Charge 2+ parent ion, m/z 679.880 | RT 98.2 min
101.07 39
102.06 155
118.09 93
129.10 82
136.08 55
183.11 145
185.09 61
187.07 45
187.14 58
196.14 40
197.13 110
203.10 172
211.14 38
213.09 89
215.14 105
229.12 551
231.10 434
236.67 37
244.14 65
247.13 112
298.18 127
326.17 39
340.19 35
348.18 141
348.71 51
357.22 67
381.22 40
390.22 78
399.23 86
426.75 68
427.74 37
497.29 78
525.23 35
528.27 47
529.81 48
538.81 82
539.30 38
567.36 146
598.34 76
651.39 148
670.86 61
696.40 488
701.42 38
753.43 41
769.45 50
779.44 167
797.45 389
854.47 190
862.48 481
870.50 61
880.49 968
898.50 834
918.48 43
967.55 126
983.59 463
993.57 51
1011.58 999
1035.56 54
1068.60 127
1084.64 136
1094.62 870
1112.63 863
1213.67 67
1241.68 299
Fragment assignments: 102.06 = immonium E, 118.09 = y1, 185.09 = internal TT-H2O, 187.14 = internal TL-CO, 197.13 = internal TL-H2O, 203.10 = internal TT, 211.14 = internal LP, 213.09 = internal ET-H2O, 215.14 = internal TL, 229.12 = y2-H2O, 231.10 = internal ET, 244.14 = b2, 247.13 = y2, 340.19 = b6-NH3²⁺, 348.18 = y3, 348.71 = b6²⁺, 357.22 = b3, 390.22 = b7-H2O²⁺, 399.23 = b7²⁺, 497.29 = b9-H2O²⁺, 567.36 = b5, 696.40 = b6, 769.45 = a7, 779.44 = b7-H2O, 797.45 = b7, 870.50 = a8, 880.49 = b8-H2O, 898.50 = b8, 983.59 = a9, 993.57 = b9-H2O, 1011.58 = b9, 1084.64 = a10, 1094.62 = b10-H2O, 1112.63 = b10, 1213.67 = a11, 1241.68 = b11
Interpretation: SRLPLETTLTEV
Confidence: very high
Other possibilities: -
Chemical formula: C59H103N15O21; Calculated monoisotopic mass: 1357.7453 Da; Explained intensity: 80%; Backbone bonds with an ion: 9 of 11; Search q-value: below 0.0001; Observed mass: 1357.745 Da

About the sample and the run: The material is from Salmonella enterica subsp. enterica serovar Typhimurium str. 14028S. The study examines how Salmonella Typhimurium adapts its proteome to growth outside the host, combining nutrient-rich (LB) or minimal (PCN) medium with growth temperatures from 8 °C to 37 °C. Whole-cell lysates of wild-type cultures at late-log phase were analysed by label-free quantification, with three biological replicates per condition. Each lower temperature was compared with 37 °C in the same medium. Sample conditions: strain: 14028s (NCTC 12023); genotype: wild type; material: whole cell lysate; treatment: growth temperature 20 °C; medium: LB medium. Digestion was done with trypsin. Mass spectrometer: Q Exactive.